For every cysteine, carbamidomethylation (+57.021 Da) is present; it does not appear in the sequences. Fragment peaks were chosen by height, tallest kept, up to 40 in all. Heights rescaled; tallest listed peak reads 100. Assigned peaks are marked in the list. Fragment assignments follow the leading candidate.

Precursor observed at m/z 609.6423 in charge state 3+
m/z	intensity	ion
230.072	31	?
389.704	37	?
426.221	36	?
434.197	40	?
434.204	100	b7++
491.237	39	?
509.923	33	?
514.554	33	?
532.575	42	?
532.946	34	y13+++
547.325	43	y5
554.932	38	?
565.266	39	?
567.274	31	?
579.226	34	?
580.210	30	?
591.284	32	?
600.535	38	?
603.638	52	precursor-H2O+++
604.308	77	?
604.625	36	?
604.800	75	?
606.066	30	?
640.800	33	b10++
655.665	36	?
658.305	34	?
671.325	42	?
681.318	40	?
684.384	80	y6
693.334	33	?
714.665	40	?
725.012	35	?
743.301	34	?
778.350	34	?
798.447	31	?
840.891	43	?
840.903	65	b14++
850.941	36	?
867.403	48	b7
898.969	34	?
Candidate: TEDRLHDLYHANSKK
Assignment confidence: fairly high, 90%
Alternatives: none
Molecular formula: C78H123N25O26
Calculated mass: 1825.9071 Da
Explained intensity: 27%
Cleavages seen: 5 of 14
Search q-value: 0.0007
Species: Candidatus Lokiarchaeum
Order taken from the database: T1-E2, D3-D7, L8-Y9, A11-K14

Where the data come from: Sample from Candidatus Lokiarchaeum ossiferum. Conditions of this sample: material: formaldehyde-crosslinked cell lysate; treatment: IgG beads (control); extract: immunoprecipitation, on-bead digest. The peptides result from digestion with trypsin. The measurements were made on timsTOF HT.